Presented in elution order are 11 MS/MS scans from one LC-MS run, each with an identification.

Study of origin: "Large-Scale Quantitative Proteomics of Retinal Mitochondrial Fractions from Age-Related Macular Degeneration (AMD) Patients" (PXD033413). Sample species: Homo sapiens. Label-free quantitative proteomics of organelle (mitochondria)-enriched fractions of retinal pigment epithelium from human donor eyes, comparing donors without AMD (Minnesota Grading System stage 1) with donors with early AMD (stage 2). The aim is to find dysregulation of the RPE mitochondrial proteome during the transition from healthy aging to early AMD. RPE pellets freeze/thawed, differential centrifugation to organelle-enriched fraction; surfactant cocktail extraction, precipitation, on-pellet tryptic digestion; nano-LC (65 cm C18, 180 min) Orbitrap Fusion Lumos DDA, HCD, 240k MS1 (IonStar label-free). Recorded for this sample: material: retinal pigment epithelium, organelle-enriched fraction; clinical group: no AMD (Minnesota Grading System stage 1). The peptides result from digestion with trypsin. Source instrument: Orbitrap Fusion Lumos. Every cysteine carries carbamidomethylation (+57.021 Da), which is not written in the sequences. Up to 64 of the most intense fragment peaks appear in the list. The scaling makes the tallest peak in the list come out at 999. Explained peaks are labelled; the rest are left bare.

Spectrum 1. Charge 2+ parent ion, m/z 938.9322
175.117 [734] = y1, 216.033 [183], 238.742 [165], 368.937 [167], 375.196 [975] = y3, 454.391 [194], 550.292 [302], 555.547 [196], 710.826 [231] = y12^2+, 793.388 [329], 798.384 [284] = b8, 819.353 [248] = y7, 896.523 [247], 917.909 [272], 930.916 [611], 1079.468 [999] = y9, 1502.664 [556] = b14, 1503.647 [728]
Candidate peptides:
  VGNGEQGRPYPMTDAER, 90%
Bond coverage: 5 of 16; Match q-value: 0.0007

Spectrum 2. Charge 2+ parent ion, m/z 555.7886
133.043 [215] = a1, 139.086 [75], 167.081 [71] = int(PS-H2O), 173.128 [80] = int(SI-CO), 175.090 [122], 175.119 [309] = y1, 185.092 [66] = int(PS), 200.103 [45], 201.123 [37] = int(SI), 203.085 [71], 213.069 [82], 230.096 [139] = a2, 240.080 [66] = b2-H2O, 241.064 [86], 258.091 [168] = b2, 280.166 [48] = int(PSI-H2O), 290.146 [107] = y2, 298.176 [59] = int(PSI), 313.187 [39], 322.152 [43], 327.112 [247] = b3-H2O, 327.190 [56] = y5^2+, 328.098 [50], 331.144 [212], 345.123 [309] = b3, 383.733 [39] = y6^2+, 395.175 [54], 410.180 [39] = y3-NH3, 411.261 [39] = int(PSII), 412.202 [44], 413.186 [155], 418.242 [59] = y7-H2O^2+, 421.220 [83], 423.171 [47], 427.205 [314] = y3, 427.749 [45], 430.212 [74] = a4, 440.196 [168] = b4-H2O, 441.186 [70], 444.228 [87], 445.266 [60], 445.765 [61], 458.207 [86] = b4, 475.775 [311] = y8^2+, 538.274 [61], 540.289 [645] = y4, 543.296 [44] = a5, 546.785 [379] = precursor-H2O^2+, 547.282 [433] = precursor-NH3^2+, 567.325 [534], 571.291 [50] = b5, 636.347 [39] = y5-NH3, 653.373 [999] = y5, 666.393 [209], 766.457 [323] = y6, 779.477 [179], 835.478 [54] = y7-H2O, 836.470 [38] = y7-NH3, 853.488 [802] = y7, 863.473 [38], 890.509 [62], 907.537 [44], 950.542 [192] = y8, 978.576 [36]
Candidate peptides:
  CPSIILHDR, 99%
Bond coverage: 8 of 8; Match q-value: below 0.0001

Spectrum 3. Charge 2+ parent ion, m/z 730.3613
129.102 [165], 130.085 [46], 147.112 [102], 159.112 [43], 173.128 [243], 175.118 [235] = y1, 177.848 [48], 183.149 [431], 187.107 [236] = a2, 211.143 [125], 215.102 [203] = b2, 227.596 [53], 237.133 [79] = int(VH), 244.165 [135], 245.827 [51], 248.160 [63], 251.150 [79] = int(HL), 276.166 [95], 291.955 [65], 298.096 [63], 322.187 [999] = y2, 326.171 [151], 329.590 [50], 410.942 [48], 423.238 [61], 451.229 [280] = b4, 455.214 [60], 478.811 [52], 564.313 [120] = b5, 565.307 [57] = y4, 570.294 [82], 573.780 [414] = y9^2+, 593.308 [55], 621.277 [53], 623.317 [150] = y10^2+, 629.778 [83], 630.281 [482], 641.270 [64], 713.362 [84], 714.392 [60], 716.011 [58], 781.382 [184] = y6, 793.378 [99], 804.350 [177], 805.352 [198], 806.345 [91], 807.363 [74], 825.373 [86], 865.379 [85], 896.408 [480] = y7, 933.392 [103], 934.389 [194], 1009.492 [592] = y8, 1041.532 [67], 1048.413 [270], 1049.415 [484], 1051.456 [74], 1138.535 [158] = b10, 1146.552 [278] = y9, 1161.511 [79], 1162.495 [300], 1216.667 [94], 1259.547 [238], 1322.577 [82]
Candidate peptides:
  DVVHLDSEKDFR, 99%
Bond coverage: 8 of 11; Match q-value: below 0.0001

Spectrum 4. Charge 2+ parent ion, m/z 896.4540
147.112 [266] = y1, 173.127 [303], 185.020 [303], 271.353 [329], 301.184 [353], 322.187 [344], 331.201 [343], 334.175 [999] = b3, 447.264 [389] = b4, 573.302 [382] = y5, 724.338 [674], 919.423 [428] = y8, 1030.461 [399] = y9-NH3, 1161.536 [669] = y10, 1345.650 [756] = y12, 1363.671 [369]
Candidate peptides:
  AVYLALNQCSVSTTHK, 90%
Bond coverage: 6 of 15; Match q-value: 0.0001

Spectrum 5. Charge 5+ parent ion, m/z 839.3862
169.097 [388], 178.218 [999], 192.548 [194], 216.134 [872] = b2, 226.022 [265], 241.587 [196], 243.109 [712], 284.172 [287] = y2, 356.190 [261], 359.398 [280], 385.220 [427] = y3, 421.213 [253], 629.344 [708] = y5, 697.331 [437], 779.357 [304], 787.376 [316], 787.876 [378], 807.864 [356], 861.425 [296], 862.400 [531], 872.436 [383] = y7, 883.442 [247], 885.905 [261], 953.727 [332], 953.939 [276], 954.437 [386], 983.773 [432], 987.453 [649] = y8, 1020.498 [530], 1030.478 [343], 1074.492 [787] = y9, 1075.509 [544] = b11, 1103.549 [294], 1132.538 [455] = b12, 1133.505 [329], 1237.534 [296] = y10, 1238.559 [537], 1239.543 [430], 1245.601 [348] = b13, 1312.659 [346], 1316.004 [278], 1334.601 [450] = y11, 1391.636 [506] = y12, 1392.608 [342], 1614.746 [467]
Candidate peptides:
  SKPAPSESAGYGIPLKDGDEKTDEEAEGPYSDNEMLTHK, 90%
Bond coverage: 13 of 38; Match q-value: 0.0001

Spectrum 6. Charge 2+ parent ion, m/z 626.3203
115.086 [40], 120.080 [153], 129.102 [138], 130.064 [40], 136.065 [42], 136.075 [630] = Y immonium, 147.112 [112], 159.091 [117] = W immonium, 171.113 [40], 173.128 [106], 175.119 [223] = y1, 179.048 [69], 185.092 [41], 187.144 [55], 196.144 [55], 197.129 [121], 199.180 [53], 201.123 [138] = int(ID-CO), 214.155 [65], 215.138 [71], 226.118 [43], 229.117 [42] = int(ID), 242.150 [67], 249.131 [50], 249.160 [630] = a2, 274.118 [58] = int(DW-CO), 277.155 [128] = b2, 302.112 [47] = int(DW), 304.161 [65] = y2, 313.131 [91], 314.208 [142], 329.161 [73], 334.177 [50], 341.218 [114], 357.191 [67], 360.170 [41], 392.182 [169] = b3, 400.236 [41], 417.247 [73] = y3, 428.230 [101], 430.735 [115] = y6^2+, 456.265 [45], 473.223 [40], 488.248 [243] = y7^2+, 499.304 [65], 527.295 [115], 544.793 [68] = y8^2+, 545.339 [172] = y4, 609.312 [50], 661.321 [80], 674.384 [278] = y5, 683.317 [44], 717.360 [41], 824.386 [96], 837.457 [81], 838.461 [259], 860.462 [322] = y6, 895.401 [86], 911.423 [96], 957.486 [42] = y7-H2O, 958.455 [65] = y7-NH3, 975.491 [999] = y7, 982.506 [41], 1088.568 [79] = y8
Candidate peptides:
  YIDWEKLER, 99%
Bond coverage: 8 of 8; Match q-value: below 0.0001

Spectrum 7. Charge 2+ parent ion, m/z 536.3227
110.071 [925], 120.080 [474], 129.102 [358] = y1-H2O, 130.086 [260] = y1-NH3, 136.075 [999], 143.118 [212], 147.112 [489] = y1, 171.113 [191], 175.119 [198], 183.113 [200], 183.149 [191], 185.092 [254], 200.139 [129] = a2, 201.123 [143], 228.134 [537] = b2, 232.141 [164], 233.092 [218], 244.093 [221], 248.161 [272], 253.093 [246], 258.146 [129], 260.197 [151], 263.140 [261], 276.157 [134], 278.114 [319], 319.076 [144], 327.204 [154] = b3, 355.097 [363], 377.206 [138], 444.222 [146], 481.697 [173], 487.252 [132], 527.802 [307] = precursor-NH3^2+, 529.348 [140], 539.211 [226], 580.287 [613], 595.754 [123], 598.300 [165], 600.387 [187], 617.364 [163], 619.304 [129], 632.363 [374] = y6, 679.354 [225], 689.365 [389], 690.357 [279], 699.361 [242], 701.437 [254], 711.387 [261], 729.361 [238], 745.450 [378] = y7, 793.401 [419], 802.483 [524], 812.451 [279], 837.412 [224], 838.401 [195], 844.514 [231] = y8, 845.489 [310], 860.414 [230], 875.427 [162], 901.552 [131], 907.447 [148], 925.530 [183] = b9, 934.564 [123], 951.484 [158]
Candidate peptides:
  LNVIAESVVK, 90%
Bond coverage: 4 of 9; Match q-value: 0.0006
Probably co-isolated: GLVTTAIIQR, charge 2, m/z 536.33; its peaks: b2 at 171.113, y1 at 175.119, y4 at 529.348, y5 at 600.387, y7 at 802.483, y8 at 901.552

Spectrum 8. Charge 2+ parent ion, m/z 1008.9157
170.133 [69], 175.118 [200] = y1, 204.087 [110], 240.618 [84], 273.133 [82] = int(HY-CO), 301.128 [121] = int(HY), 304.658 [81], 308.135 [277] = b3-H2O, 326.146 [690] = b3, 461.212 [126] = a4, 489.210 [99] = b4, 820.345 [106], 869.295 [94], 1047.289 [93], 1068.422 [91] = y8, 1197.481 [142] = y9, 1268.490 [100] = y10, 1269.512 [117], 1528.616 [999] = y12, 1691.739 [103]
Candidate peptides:
  TSHYPYAEEVMQMCDR, 90%
Bond coverage: 6 of 15; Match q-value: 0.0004

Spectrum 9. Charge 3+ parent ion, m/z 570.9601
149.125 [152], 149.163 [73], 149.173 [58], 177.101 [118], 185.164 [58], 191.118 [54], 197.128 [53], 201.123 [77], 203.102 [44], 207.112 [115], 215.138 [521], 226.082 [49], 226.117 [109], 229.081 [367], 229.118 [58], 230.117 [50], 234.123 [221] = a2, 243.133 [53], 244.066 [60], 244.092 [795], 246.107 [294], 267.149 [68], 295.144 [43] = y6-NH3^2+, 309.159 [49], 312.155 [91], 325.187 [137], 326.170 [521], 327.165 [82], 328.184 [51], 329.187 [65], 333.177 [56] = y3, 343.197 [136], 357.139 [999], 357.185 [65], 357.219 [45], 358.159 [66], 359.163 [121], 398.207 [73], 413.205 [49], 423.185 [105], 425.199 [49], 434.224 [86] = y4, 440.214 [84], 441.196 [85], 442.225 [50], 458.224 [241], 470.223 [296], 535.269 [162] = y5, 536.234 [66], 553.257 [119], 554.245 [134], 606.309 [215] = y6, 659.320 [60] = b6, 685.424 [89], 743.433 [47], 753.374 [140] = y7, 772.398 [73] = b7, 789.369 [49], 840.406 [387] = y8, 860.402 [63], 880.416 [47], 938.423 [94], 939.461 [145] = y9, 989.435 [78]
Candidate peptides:
  NFPQTALVSFATTGEK, 99%
Bond coverage: 8 of 15; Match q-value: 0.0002

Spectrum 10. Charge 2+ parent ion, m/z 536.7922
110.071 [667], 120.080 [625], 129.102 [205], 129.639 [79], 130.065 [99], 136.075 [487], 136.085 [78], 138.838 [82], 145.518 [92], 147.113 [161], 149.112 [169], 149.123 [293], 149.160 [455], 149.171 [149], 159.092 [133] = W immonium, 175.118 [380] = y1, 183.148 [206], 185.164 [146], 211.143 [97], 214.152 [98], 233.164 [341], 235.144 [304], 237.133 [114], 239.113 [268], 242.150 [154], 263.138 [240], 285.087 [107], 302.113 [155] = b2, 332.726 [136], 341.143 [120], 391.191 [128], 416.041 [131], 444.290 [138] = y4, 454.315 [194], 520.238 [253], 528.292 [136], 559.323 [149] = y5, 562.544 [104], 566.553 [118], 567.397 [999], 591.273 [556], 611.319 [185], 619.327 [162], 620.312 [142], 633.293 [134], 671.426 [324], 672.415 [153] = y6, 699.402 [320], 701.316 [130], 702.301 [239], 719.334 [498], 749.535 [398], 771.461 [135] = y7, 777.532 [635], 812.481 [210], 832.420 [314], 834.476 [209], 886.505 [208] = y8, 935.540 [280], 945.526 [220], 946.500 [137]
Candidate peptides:
  WDVLDGVIR, 90%
Bond coverage: 6 of 8; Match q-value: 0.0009

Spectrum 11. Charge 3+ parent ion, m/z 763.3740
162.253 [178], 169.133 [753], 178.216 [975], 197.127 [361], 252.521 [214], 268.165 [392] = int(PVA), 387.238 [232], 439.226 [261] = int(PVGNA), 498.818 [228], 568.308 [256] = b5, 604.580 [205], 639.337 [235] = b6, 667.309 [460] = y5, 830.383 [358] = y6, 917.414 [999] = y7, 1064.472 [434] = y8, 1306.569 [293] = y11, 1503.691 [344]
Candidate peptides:
  (pyro)-QFLPVAFPVGNAFSYYQSNR, 90%
Bond coverage: 7 of 19; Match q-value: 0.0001